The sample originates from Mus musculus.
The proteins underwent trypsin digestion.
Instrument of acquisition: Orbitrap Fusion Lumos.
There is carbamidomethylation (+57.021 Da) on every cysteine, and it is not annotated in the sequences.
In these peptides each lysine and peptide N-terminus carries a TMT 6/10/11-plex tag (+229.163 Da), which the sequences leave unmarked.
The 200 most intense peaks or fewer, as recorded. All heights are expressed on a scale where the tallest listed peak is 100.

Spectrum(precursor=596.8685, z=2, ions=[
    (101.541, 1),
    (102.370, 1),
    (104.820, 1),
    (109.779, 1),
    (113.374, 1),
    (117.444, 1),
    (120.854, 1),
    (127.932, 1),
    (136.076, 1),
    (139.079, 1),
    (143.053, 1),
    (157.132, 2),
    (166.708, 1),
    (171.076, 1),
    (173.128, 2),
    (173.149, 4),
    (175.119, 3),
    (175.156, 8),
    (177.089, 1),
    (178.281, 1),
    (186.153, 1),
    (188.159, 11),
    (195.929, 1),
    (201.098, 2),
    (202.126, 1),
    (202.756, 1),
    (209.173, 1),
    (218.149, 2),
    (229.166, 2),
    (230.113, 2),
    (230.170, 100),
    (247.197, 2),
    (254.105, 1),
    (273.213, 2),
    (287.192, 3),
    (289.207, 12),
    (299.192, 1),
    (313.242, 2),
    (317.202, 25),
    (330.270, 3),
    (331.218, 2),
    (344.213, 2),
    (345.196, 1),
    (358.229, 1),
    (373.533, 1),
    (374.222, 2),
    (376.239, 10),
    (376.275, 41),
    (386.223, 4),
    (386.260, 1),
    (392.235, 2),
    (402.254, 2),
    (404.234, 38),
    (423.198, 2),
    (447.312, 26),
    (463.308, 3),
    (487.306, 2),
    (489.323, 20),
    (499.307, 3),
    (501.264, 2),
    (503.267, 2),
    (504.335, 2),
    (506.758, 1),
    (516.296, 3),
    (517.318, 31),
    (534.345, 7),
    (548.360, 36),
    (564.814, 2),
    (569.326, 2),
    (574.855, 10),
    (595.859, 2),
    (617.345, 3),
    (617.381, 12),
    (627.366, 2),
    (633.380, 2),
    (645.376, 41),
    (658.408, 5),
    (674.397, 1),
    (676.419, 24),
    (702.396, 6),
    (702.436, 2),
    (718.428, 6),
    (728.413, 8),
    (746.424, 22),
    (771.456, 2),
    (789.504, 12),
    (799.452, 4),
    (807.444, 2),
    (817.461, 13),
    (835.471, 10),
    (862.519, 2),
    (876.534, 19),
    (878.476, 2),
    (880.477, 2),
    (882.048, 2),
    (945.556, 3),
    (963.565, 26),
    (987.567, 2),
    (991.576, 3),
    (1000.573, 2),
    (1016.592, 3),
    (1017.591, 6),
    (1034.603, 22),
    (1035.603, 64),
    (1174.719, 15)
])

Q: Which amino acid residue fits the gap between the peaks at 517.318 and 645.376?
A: It works out to 128.058, which fits glutamine (Q) (residue mass 128.059).

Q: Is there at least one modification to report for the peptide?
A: The answer is no.

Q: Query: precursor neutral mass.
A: 1191.722 Da [(m/z − 1.00728) × 2].

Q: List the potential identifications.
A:
  SSLQTAK: very strong

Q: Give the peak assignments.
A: 376.275 = y1, 447.312 = y2, 548.360 = y3, 676.419 = y4, 789.504 = y5, 876.534 = y6, 317.202 = b1, 404.234 = b2, 517.318 = b3, 645.376 = b4, 746.424 = b5, 817.461 = b6, 658.408 = y4-18, 386.223 = b2-18, 499.307 = b3-18, 627.366 = b4-18, 728.413 = b5-18, 799.452 = b6-18, 289.207 = a1, 376.239 = a2, 489.323 = a3, 617.381 = a4, 718.428 = a5, 230.113 = int. QT, 230.170 = tag ion